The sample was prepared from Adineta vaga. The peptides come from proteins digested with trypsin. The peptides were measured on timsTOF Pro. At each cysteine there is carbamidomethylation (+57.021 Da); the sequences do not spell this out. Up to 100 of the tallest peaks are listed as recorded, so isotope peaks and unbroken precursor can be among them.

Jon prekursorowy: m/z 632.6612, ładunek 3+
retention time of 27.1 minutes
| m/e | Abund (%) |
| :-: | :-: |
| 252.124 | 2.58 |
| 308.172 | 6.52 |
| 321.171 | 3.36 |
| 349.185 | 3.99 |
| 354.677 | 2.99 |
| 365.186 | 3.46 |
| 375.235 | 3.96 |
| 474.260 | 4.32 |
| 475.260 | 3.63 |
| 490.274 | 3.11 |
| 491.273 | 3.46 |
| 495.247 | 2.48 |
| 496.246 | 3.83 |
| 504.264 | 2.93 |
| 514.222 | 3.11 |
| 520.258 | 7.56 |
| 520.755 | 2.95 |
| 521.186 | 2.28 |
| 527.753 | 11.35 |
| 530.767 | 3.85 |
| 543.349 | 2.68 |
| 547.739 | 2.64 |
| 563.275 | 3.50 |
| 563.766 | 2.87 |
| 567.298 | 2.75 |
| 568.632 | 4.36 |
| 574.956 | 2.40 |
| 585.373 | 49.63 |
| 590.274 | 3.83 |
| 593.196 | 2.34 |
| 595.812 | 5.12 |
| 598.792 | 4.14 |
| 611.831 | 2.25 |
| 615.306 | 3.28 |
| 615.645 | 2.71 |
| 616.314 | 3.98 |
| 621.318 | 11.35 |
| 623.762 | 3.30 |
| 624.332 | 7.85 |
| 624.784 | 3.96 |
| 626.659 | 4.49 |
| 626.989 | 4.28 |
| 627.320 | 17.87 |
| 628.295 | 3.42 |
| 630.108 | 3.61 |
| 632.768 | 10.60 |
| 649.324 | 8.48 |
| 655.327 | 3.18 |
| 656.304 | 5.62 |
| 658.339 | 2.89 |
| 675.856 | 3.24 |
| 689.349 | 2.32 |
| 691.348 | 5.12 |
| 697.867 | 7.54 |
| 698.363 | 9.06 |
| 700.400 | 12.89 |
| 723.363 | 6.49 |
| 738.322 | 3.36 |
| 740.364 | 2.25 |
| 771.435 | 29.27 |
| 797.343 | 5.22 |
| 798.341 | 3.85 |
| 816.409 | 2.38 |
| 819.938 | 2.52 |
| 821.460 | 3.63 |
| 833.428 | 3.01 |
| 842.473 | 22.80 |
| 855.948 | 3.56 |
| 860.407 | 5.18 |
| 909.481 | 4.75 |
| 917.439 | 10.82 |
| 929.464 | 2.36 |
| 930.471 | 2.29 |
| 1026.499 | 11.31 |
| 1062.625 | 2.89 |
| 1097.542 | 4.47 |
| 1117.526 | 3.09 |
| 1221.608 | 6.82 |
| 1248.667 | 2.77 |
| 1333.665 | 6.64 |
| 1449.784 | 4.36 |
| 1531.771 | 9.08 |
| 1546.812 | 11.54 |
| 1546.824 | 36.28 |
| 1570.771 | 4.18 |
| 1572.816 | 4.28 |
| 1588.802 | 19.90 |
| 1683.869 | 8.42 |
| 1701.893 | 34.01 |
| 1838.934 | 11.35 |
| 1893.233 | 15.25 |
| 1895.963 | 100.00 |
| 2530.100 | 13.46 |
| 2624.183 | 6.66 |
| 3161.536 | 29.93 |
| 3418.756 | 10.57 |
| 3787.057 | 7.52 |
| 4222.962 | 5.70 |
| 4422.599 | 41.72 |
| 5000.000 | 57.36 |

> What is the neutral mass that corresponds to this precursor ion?
Multiplying (m/z − 1.00728) by 3 gives a neutral mass of 1894.962 Da.

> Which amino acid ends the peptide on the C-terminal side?
R (arginine).

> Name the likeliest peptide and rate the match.
GHLGHFGPNHAADPIVTR (prob. 99%)

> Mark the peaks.
308.172 [b3], 375.235 [y3], 490.274 [y9 2+], 527.753 [b10 2+], 563.275 [b11 2+], 585.373 [y5], 590.274 [b12-NH3 2+], 595.812 [y11 2+], 598.792 [b12 2+], 624.332 [y12 2+], 626.659 [p-H2O 3+], 626.989 [p-H2O 3+ isotope], 649.324 [b6], 656.304 [b13 2+], 689.349 [y13-NH3 2+], 697.867 [y13 2+], 698.363 [y13 2+ isotope], 700.400 [y6], 771.435 [y7], 842.473 [y8], 917.439 [b9], 1531.771 [y14], 1570.771 [y15-H2O], 1588.802 [y15], 1683.869 [y16-H2O], 1701.893 [y16], 1838.934 [y17], 1895.963 [p]

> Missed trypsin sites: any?
There are none.

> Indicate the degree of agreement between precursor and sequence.
Theoretical m/z 632.6590; mass error +3.5 ppm.

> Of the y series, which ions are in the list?
y3, y5, y6, y7, y8, y9, y11, y12, y13, y14, y15, y16 and y17.

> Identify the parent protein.
Nudix hydrolase domain-containing protein (EDS130_LOCUS17461, A0A814KJH7, Adineta ricciae), residues 174 to 191; number of other genes with the same peptide: 18.